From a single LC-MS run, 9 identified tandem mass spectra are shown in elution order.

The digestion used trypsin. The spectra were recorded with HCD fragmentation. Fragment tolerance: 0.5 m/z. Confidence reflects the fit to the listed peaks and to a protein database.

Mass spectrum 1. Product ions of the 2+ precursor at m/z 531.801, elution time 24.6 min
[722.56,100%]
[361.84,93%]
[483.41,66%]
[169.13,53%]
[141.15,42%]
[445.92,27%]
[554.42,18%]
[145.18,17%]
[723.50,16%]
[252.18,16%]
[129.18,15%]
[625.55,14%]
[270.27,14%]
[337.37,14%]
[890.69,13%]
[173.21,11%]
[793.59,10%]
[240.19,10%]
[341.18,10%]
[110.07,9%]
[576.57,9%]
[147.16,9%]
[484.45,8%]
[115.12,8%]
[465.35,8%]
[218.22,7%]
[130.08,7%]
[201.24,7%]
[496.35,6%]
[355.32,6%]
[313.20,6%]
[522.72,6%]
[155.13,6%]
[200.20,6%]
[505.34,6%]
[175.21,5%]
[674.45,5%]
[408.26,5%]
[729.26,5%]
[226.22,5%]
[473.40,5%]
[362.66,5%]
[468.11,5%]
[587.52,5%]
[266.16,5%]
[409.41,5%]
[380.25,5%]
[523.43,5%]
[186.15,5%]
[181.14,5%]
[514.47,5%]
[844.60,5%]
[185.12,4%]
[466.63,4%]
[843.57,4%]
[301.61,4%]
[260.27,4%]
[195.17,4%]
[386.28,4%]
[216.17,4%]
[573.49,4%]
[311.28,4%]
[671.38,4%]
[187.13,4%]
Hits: {"ATPAPAAPPAAK": 0.99}
Theoretical neutral mass: 1061.5869 Da
Bond coverage: 10 of 11
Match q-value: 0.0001
Annotated peaks:
[722.56,100%] y8
[361.84,93%] y8++
[483.41,66%] y5
[169.13,53%] n/a
[141.15,42%] n/a
[445.92,27%] y10++
[554.42,18%] y6
[145.18,17%] a2
[723.50,16%] y8 iso1
[252.18,16%] b3-H2O
[129.18,15%] y1-H2O
[625.55,14%] y7
[270.27,14%] b3
[337.37,14%] n/a
[890.69,13%] y10
[173.21,11%] b2
[793.59,10%] y9
[240.19,10%] n/a
[341.18,10%] b4
[110.07,9%] n/a
[576.57,9%] n/a
[147.16,9%] y1
[484.45,8%] y5 iso1
[115.12,8%] n/a
[465.35,8%] y5-H2O
[218.22,7%] y2
[130.08,7%] n/a
[201.24,7%] y2-NH3
[496.35,6%] y11++
[355.32,6%] n/a
[313.20,6%] n/a
[522.72,6%] n/a
[155.13,6%] b2-H2O
[200.20,6%] y2-H2O
[505.34,6%] n/a
[175.21,5%] n/a
[674.45,5%] n/a
[408.26,5%] n/a
[729.26,5%] n/a
[226.22,5%] n/a
[473.40,5%] n/a
[362.66,5%] n/a
[468.11,5%] n/a
[587.52,5%] n/a
[266.16,5%] n/a
[409.41,5%] n/a
[380.25,5%] n/a
[523.43,5%] n/a
[186.15,5%] n/a
[181.14,5%] n/a
[514.47,5%] n/a
[844.60,5%] n/a
[185.12,4%] n/a
[466.63,4%] n/a
[843.57,4%] n/a
[301.61,4%] n/a
[260.27,4%] n/a
[195.17,4%] n/a
[386.28,4%] y4
[216.17,4%] n/a
[573.49,4%] n/a
[311.28,4%] n/a
[671.38,4%] n/a
[187.13,4%] n/a

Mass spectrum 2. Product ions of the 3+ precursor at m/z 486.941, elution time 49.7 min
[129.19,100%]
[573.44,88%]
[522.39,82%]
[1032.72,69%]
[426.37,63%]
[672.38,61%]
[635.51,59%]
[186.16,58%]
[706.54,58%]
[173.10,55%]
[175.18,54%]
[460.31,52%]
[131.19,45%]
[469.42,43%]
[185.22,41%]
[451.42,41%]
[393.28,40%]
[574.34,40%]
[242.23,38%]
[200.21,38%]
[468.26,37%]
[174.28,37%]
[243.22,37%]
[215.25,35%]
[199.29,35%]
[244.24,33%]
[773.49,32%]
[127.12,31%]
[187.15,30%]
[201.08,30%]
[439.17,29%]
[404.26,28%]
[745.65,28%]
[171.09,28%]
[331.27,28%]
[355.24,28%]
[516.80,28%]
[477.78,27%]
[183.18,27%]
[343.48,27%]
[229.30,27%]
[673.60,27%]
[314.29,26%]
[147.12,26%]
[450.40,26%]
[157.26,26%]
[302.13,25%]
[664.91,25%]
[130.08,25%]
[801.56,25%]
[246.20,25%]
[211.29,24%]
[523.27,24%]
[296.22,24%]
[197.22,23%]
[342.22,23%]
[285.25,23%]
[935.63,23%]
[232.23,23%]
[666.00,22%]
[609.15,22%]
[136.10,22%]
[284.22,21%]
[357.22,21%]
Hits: {"LQGKPTQAIEAFR": 0.99}
Theoretical neutral mass: 1457.7991 Da
Bond coverage: 8 of 12
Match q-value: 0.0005
Annotated peaks:
[129.19,100%] n/a
[573.44,88%] n/a
[522.39,82%] y4
[1032.72,69%] y9
[426.37,63%] n/a
[672.38,61%] n/a
[635.51,59%] y5
[186.16,58%] n/a
[706.54,58%] y6
[173.10,55%] n/a
[175.18,54%] y1
[460.31,52%] n/a
[131.19,45%] n/a
[469.42,43%] b9++
[185.22,41%] n/a
[451.42,41%] n/a
[393.28,40%] y3
[574.34,40%] n/a
[242.23,38%] b2
[200.21,38%] n/a
[468.26,37%] y8++
[174.28,37%] n/a
[243.22,37%] n/a
[215.25,35%] n/a
[199.29,35%] n/a
[244.24,33%] n/a
[773.49,32%] n/a
[127.12,31%] n/a
[187.15,30%] n/a
[201.08,30%] n/a
[439.17,29%] n/a
[404.26,28%] n/a
[745.65,28%] n/a
[171.09,28%] n/a
[331.27,28%] n/a
[355.24,28%] n/a
[516.80,28%] y9++
[477.78,27%] n/a
[183.18,27%] n/a
[343.48,27%] n/a
[229.30,27%] n/a
[673.60,27%] n/a
[314.29,26%] n/a
[147.12,26%] n/a
[450.40,26%] n/a
[157.26,26%] y1-H2O
[302.13,25%] n/a
[664.91,25%] n/a
[130.08,25%] n/a
[801.56,25%] n/a
[246.20,25%] n/a
[211.29,24%] n/a
[523.27,24%] y4 iso1
[296.22,24%] n/a
[197.22,23%] y3++
[342.22,23%] n/a
[285.25,23%] n/a
[935.63,23%] y8
[232.23,23%] n/a
[666.00,22%] n/a
[609.15,22%] n/a
[136.10,22%] n/a
[284.22,21%] n/a
[357.22,21%] n/a

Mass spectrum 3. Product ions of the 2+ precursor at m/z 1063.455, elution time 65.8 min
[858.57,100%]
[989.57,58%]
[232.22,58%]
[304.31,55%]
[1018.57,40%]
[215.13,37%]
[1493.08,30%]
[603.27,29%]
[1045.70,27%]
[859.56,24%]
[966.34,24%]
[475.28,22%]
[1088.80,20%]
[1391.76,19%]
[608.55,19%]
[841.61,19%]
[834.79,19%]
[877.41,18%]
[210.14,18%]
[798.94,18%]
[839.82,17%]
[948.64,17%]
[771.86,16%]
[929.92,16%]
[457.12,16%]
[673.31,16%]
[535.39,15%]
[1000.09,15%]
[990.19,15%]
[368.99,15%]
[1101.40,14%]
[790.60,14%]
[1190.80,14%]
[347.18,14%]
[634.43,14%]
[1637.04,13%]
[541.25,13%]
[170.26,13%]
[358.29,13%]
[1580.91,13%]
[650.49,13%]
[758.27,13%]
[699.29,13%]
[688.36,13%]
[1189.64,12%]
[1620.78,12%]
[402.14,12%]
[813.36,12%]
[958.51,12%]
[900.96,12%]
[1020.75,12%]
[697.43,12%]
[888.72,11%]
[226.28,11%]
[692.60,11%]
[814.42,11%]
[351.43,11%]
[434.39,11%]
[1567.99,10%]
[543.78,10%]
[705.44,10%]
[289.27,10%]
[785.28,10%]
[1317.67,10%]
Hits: {"DVDC[+57.0215]GSTDSTVMPLGATDER": 0.99}
Theoretical neutral mass: 2124.8940 Da
Bond coverage: 9 of 19
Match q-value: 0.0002
Annotated peaks:
[858.57,100%] y8
[989.57,58%] y9
[232.22,58%] n/a
[304.31,55%] y2
[1018.57,40%] n/a
[215.13,37%] b2
[1493.08,30%] n/a
[603.27,29%] n/a
[1045.70,27%] n/a
[859.56,24%] y8 iso1
[966.34,24%] n/a
[475.28,22%] n/a
[1088.80,20%] y10
[1391.76,19%] y13
[608.55,19%] n/a
[841.61,19%] y8-NH3
[834.79,19%] n/a
[877.41,18%] n/a
[210.14,18%] n/a
[798.94,18%] n/a
[839.82,17%] n/a
[948.64,17%] n/a
[771.86,16%] n/a
[929.92,16%] n/a
[457.12,16%] n/a
[673.31,16%] n/a
[535.39,15%] n/a
[1000.09,15%] n/a
[990.19,15%] n/a
[368.99,15%] n/a
[1101.40,14%] n/a
[790.60,14%] y15++
[1190.80,14%] n/a
[347.18,14%] n/a
[634.43,14%] b6
[1637.04,13%] n/a
[541.25,13%] n/a
[170.26,13%] n/a
[358.29,13%] n/a
[1580.91,13%] n/a
[650.49,13%] n/a
[758.27,13%] n/a
[699.29,13%] n/a
[688.36,13%] n/a
[1189.64,12%] y11
[1620.78,12%] n/a
[402.14,12%] n/a
[813.36,12%] n/a
[958.51,12%] n/a
[900.96,12%] n/a
[1020.75,12%] n/a
[697.43,12%] n/a
[888.72,11%] n/a
[226.28,11%] n/a
[692.60,11%] n/a
[814.42,11%] n/a
[351.43,11%] n/a
[434.39,11%] n/a
[1567.99,10%] n/a
[543.78,10%] n/a
[705.44,10%] n/a
[289.27,10%] n/a
[785.28,10%] n/a
[1317.67,10%] n/a

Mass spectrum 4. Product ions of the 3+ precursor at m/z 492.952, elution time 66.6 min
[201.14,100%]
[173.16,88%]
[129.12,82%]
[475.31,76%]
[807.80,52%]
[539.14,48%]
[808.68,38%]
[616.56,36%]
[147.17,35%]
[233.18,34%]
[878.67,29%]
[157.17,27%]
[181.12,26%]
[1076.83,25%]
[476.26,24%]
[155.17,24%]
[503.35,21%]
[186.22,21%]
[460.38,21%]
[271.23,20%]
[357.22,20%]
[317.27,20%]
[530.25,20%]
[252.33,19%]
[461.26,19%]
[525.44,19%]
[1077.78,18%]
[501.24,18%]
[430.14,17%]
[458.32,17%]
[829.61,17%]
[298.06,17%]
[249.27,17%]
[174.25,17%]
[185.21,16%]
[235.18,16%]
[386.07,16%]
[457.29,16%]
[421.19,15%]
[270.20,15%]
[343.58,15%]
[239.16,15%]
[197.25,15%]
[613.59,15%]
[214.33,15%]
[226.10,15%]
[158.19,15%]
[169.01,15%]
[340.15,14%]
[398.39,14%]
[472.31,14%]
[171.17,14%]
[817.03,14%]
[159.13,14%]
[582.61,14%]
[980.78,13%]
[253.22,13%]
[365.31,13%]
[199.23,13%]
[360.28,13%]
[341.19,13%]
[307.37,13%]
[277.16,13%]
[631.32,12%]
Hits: {"AELSPTAPHILSLK": 0.99}
Theoretical neutral mass: 1475.8348 Da
Bond coverage: 6 of 13
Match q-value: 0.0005
Annotated peaks:
[201.14,100%] b2
[173.16,88%] a2
[129.12,82%] y1-H2O
[475.31,76%] n/a
[807.80,52%] n/a
[539.14,48%] y10++
[808.68,38%] n/a
[616.56,36%] n/a
[147.17,35%] y1
[233.18,34%] n/a
[878.67,29%] y8
[157.17,27%] n/a
[181.12,26%] n/a
[1076.83,25%] y10
[476.26,24%] n/a
[155.17,24%] n/a
[503.35,21%] n/a
[186.22,21%] n/a
[460.38,21%] y4
[271.23,20%] n/a
[357.22,20%] n/a
[317.27,20%] n/a
[530.25,20%] n/a
[252.33,19%] n/a
[461.26,19%] n/a
[525.44,19%] n/a
[1077.78,18%] y10 iso1
[501.24,18%] n/a
[430.14,17%] n/a
[458.32,17%] n/a
[829.61,17%] n/a
[298.06,17%] n/a
[249.27,17%] n/a
[174.25,17%] n/a
[185.21,16%] n/a
[235.18,16%] n/a
[386.07,16%] n/a
[457.29,16%] n/a
[421.19,15%] n/a
[270.20,15%] n/a
[343.58,15%] n/a
[239.16,15%] n/a
[197.25,15%] n/a
[613.59,15%] n/a
[214.33,15%] n/a
[226.10,15%] n/a
[158.19,15%] n/a
[169.01,15%] n/a
[340.15,14%] n/a
[398.39,14%] n/a
[472.31,14%] n/a
[171.17,14%] n/a
[817.03,14%] n/a
[159.13,14%] n/a
[582.61,14%] y11++
[980.78,13%] n/a
[253.22,13%] n/a
[365.31,13%] n/a
[199.23,13%] n/a
[360.28,13%] n/a
[341.19,13%] n/a
[307.37,13%] n/a
[277.16,13%] n/a
[631.32,12%] n/a

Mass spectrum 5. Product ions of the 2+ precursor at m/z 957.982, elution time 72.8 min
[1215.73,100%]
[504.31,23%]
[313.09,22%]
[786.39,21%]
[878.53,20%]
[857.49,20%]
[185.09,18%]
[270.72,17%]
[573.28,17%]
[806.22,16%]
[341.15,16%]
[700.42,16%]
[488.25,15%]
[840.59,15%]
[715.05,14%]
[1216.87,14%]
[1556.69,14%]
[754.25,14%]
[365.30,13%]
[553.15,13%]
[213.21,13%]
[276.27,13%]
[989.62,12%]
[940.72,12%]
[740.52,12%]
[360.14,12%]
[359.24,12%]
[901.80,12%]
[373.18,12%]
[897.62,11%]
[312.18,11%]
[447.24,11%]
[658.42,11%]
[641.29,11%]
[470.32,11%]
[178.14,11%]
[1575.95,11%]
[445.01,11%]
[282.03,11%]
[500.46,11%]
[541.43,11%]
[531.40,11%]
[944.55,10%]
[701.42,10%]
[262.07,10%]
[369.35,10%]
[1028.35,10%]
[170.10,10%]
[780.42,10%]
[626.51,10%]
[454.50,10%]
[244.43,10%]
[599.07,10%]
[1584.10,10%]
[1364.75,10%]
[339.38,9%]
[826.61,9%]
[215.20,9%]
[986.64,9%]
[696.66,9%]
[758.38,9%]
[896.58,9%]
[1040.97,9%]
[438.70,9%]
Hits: {"VLGAEDDPETETEAVIVK": 0.90}
Theoretical neutral mass: 1913.9470 Da
Bond coverage: 7 of 17
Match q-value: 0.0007
Annotated peaks:
[1215.73,100%] y11
[504.31,23%] n/a
[313.09,22%] n/a
[786.39,21%] n/a
[878.53,20%] n/a
[857.49,20%] n/a
[185.09,18%] n/a
[270.72,17%] n/a
[573.28,17%] n/a
[806.22,16%] n/a
[341.15,16%] b4
[700.42,16%] b7
[488.25,15%] n/a
[840.59,15%] n/a
[715.05,14%] n/a
[1216.87,14%] y11 iso1
[1556.69,14%] b15
[754.25,14%] n/a
[365.30,13%] n/a
[553.15,13%] n/a
[213.21,13%] b2
[276.27,13%] n/a
[989.62,12%] y9
[940.72,12%] n/a
[740.52,12%] n/a
[360.14,12%] n/a
[359.24,12%] y3
[901.80,12%] n/a
[373.18,12%] n/a
[897.62,11%] n/a
[312.18,11%] n/a
[447.24,11%] n/a
[658.42,11%] y6
[641.29,11%] n/a
[470.32,11%] b5
[178.14,11%] n/a
[1575.95,11%] n/a
[445.01,11%] n/a
[282.03,11%] n/a
[500.46,11%] n/a
[541.43,11%] n/a
[531.40,11%] n/a
[944.55,10%] n/a
[701.42,10%] n/a
[262.07,10%] n/a
[369.35,10%] n/a
[1028.35,10%] n/a
[170.10,10%] n/a
[780.42,10%] n/a
[626.51,10%] n/a
[454.50,10%] n/a
[244.43,10%] n/a
[599.07,10%] n/a
[1584.10,10%] n/a
[1364.75,10%] n/a
[339.38,9%] n/a
[826.61,9%] n/a
[215.20,9%] n/a
[986.64,9%] n/a
[696.66,9%] n/a
[758.38,9%] n/a
[896.58,9%] n/a
[1040.97,9%] n/a
[438.70,9%] n/a

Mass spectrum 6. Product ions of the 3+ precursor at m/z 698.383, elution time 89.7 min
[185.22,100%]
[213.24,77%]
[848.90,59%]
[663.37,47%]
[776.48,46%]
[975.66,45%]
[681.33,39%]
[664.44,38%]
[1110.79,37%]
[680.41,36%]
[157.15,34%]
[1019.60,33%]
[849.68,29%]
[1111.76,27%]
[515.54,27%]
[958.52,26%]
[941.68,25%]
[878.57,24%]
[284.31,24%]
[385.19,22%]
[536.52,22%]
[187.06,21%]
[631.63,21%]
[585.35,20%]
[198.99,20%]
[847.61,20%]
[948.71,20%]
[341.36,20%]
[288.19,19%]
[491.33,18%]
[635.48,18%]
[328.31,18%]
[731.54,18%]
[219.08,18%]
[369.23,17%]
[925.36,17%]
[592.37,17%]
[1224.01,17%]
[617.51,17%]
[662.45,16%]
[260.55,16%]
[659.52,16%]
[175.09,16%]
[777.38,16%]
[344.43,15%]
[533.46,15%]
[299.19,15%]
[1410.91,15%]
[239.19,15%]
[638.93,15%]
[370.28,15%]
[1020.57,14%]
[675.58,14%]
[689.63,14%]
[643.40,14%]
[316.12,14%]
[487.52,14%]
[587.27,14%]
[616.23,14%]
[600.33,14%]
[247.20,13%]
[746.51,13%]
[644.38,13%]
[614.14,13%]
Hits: {"LVAITGEDALTETDKLYLK": 0.90}
Theoretical neutral mass: 2092.1304 Da
Bond coverage: 5 of 18
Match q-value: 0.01
Annotated peaks:
[185.22,100%] a2
[213.24,77%] b2
[848.90,59%] y15++
[663.37,47%] n/a
[776.48,46%] n/a
[975.66,45%] n/a
[681.33,39%] n/a
[664.44,38%] n/a
[1110.79,37%] y9
[680.41,36%] n/a
[157.15,34%] n/a
[1019.60,33%] n/a
[849.68,29%] n/a
[1111.76,27%] y9 iso1
[515.54,27%] n/a
[958.52,26%] n/a
[941.68,25%] n/a
[878.57,24%] n/a
[284.31,24%] b3
[385.19,22%] n/a
[536.52,22%] y4
[187.06,21%] n/a
[631.63,21%] n/a
[585.35,20%] n/a
[198.99,20%] n/a
[847.61,20%] n/a
[948.71,20%] n/a
[341.36,20%] n/a
[288.19,19%] n/a
[491.33,18%] n/a
[635.48,18%] n/a
[328.31,18%] n/a
[731.54,18%] n/a
[219.08,18%] n/a
[369.23,17%] n/a
[925.36,17%] n/a
[592.37,17%] n/a
[1224.01,17%] n/a
[617.51,17%] n/a
[662.45,16%] n/a
[260.55,16%] n/a
[659.52,16%] n/a
[175.09,16%] n/a
[777.38,16%] n/a
[344.43,15%] n/a
[533.46,15%] n/a
[299.19,15%] n/a
[1410.91,15%] n/a
[239.19,15%] n/a
[638.93,15%] n/a
[370.28,15%] n/a
[1020.57,14%] n/a
[675.58,14%] n/a
[689.63,14%] n/a
[643.40,14%] n/a
[316.12,14%] n/a
[487.52,14%] n/a
[587.27,14%] n/a
[616.23,14%] n/a
[600.33,14%] n/a
[247.20,13%] n/a
[746.51,13%] n/a
[644.38,13%] n/a
[614.14,13%] n/a

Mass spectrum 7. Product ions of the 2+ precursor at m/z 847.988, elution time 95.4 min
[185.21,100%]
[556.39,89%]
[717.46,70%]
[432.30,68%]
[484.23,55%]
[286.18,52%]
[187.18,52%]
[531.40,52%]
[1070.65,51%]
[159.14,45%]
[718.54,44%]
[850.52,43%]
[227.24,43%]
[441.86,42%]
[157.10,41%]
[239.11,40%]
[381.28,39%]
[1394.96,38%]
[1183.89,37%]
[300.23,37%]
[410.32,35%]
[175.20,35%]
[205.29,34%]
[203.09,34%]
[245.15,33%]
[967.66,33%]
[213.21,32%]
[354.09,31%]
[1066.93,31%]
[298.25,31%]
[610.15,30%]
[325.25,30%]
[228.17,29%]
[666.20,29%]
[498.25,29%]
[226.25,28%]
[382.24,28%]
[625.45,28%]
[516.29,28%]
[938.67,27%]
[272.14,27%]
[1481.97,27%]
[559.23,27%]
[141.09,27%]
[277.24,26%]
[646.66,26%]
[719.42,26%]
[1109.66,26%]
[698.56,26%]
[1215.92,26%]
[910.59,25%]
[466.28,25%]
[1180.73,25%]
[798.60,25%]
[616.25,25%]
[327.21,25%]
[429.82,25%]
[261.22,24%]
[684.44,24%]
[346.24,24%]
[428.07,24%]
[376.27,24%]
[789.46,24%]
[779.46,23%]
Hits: {"GVELLLSQGELPVNVK": 0.90}
Theoretical neutral mass: 1693.9614 Da
Bond coverage: 6 of 15
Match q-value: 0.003
Annotated peaks:
[185.21,100%] n/a
[556.39,89%] y5
[717.46,70%] n/a
[432.30,68%] n/a
[484.23,55%] n/a
[286.18,52%] b3
[187.18,52%] n/a
[531.40,52%] n/a
[1070.65,51%] y10
[159.14,45%] n/a
[718.54,44%] n/a
[850.52,43%] n/a
[227.24,43%] n/a
[441.86,42%] n/a
[157.10,41%] b2
[239.11,40%] n/a
[381.28,39%] b4-H2O
[1394.96,38%] n/a
[1183.89,37%] y11
[300.23,37%] n/a
[410.32,35%] n/a
[175.20,35%] n/a
[205.29,34%] n/a
[203.09,34%] n/a
[245.15,33%] n/a
[967.66,33%] n/a
[213.21,32%] n/a
[354.09,31%] n/a
[1066.93,31%] n/a
[298.25,31%] n/a
[610.15,30%] n/a
[325.25,30%] n/a
[228.17,29%] n/a
[666.20,29%] n/a
[498.25,29%] n/a
[226.25,28%] n/a
[382.24,28%] n/a
[625.45,28%] b6
[516.29,28%] n/a
[938.67,27%] n/a
[272.14,27%] n/a
[1481.97,27%] n/a
[559.23,27%] n/a
[141.09,27%] n/a
[277.24,26%] n/a
[646.66,26%] n/a
[719.42,26%] n/a
[1109.66,26%] n/a
[698.56,26%] n/a
[1215.92,26%] n/a
[910.59,25%] n/a
[466.28,25%] n/a
[1180.73,25%] n/a
[798.60,25%] y7
[616.25,25%] n/a
[327.21,25%] n/a
[429.82,25%] n/a
[261.22,24%] n/a
[684.44,24%] a7
[346.24,24%] n/a
[428.07,24%] n/a
[376.27,24%] n/a
[789.46,24%] n/a
[779.46,23%] n/a

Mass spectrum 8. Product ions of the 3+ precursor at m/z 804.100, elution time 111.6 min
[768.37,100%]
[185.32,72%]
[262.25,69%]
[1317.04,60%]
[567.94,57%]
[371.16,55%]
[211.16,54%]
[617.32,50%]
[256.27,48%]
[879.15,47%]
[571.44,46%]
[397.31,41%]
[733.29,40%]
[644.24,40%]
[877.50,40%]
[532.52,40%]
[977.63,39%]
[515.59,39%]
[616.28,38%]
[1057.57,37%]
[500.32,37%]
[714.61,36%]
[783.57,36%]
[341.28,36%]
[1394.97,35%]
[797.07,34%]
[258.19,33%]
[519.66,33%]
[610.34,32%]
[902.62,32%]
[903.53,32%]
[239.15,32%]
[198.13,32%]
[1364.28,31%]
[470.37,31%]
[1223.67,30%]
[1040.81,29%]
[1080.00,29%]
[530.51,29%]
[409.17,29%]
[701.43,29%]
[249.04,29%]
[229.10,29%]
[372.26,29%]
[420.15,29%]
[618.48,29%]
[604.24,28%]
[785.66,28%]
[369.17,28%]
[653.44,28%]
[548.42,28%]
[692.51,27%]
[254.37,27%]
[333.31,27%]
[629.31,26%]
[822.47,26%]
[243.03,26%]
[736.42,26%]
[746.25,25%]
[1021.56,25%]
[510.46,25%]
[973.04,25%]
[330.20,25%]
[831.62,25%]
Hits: {"LAALLGDPETLSDVLAYHVVGEK": 0.90}
Theoretical neutral mass: 2409.2791 Da
Bond coverage: 8 of 22
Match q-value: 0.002
Annotated peaks:
[768.37,100%] n/a
[185.32,72%] b2
[262.25,69%] n/a
[1317.04,60%] y12
[567.94,57%] n/a
[371.16,55%] n/a
[211.16,54%] n/a
[617.32,50%] n/a
[256.27,48%] b3
[879.15,47%] y16++
[571.44,46%] n/a
[397.31,41%] n/a
[733.29,40%] n/a
[644.24,40%] n/a
[877.50,40%] n/a
[532.52,40%] n/a
[977.63,39%] n/a
[515.59,39%] n/a
[616.28,38%] n/a
[1057.57,37%] n/a
[500.32,37%] n/a
[714.61,36%] n/a
[783.57,36%] n/a
[341.28,36%] n/a
[1394.97,35%] n/a
[797.07,34%] n/a
[258.19,33%] n/a
[519.66,33%] n/a
[610.34,32%] n/a
[902.62,32%] y8
[903.53,32%] n/a
[239.15,32%] n/a
[198.13,32%] n/a
[1364.28,31%] n/a
[470.37,31%] n/a
[1223.67,30%] n/a
[1040.81,29%] n/a
[1080.00,29%] n/a
[530.51,29%] n/a
[409.17,29%] n/a
[701.43,29%] n/a
[249.04,29%] n/a
[229.10,29%] n/a
[372.26,29%] n/a
[420.15,29%] n/a
[618.48,29%] n/a
[604.24,28%] n/a
[785.66,28%] n/a
[369.17,28%] b4
[653.44,28%] n/a
[548.42,28%] n/a
[692.51,27%] n/a
[254.37,27%] n/a
[333.31,27%] y3
[629.31,26%] n/a
[822.47,26%] n/a
[243.03,26%] n/a
[736.42,26%] n/a
[746.25,25%] b15-H2O++
[1021.56,25%] y19++
[510.46,25%] n/a
[973.04,25%] n/a
[330.20,25%] n/a
[831.62,25%] y7

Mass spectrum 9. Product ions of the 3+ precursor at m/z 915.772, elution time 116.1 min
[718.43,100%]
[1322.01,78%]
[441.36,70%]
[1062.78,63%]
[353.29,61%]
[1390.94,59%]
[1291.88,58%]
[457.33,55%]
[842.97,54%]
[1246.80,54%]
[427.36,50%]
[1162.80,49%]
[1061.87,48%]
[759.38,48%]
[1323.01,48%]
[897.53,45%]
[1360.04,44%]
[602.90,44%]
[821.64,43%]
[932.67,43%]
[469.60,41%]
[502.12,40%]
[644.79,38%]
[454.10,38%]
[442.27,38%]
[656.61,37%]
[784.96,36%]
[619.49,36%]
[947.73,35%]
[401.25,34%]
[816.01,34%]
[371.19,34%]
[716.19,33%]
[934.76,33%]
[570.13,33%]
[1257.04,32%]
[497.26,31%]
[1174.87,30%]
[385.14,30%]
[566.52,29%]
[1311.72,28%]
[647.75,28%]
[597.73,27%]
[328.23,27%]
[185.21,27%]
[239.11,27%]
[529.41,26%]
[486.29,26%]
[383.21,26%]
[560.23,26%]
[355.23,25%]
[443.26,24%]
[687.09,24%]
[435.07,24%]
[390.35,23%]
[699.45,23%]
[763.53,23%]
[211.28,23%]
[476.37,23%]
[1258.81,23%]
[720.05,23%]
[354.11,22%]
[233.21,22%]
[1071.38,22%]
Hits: {"EQTYEGYGPGGTAIFIETLTDNVNR": 0.90}
Theoretical neutral mass: 2744.2930 Da
Bond coverage: 6 of 24
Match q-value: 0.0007
Annotated peaks:
[718.43,100%] y6
[1322.01,78%] y11
[441.36,70%] n/a
[1062.78,63%] n/a
[353.29,61%] n/a
[1390.94,59%] n/a
[1291.88,58%] n/a
[457.33,55%] n/a
[842.97,54%] b16++
[1246.80,54%] n/a
[427.36,50%] n/a
[1162.80,49%] n/a
[1061.87,48%] y9
[759.38,48%] n/a
[1323.01,48%] y11 iso1
[897.53,45%] n/a
[1360.04,44%] n/a
[602.90,44%] n/a
[821.64,43%] n/a
[932.67,43%] y8
[469.60,41%] n/a
[502.12,40%] n/a
[644.79,38%] n/a
[454.10,38%] n/a
[442.27,38%] n/a
[656.61,37%] b13++
[784.96,36%] n/a
[619.49,36%] n/a
[947.73,35%] n/a
[401.25,34%] n/a
[816.01,34%] n/a
[371.19,34%] n/a
[716.19,33%] n/a
[934.76,33%] n/a
[570.13,33%] n/a
[1257.04,32%] n/a
[497.26,31%] n/a
[1174.87,30%] y10
[385.14,30%] n/a
[566.52,29%] n/a
[1311.72,28%] b13
[647.75,28%] b13-H2O++
[597.73,27%] n/a
[328.23,27%] n/a
[185.21,27%] n/a
[239.11,27%] n/a
[529.41,26%] n/a
[486.29,26%] n/a
[383.21,26%] n/a
[560.23,26%] n/a
[355.23,25%] n/a
[443.26,24%] n/a
[687.09,24%] n/a
[435.07,24%] n/a
[390.35,23%] n/a
[699.45,23%] n/a
[763.53,23%] n/a
[211.28,23%] n/a
[476.37,23%] n/a
[1258.81,23%] n/a
[720.05,23%] n/a
[354.11,22%] n/a
[233.21,22%] n/a
[1071.38,22%] n/a